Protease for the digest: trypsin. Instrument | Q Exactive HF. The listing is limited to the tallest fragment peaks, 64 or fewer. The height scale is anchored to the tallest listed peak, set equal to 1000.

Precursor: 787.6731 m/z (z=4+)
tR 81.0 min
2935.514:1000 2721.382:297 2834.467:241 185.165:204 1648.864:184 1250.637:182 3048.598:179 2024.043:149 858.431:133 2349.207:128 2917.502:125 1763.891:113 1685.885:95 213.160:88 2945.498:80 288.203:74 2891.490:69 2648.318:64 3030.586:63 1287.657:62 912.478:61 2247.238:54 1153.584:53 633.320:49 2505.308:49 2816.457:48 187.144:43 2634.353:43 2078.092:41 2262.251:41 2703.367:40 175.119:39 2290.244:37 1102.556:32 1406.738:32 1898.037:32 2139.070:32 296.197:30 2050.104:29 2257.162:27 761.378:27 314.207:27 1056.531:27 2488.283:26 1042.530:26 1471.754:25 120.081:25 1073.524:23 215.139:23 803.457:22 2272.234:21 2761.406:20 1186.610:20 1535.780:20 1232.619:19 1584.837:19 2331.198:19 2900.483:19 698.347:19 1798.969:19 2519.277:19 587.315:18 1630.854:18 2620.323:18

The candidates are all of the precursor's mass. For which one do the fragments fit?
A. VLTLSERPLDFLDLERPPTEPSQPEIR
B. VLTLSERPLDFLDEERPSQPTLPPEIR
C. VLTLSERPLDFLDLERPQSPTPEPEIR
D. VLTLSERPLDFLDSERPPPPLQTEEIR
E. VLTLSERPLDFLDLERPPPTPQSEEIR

Result: E, VLTLSERPLDFLDLERPPPTPQSEEIR. Matching the b and y ions to the spectrum gives 21 for A, 15 for B, 20 for C, 16 for D and 25 for E.

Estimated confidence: 99%
Fragment annotation:
120.081,imm. F
175.119,y1
185.165,a2
187.144,int. LT-CO
213.160,b2
215.139,int. LT
288.203,y2
296.197,b3-H2O
314.207,b3
633.320,y5
761.378,y6
858.431,y7
1056.531,y9
1153.584,y10
1232.619,y11-H2O
1250.637,y11
1406.738,y12
1535.780,y13
1630.854,y14-H2O
1648.864,y14
1763.891,y15
1898.037,b16
2024.043,y17
2139.070,y18
2262.251,a20
2272.234,b20-H2O
2290.244,b20
2331.198,y20-H2O
2349.207,y20
2488.283,y21-NH3
2505.308,y21
2634.353,y22
2703.367,y23-H2O
2721.382,y23
2816.457,y24-H2O
2834.467,y24
2917.502,y25-H2O
2935.514,y25
3030.586,y26-H2O
3048.598,y26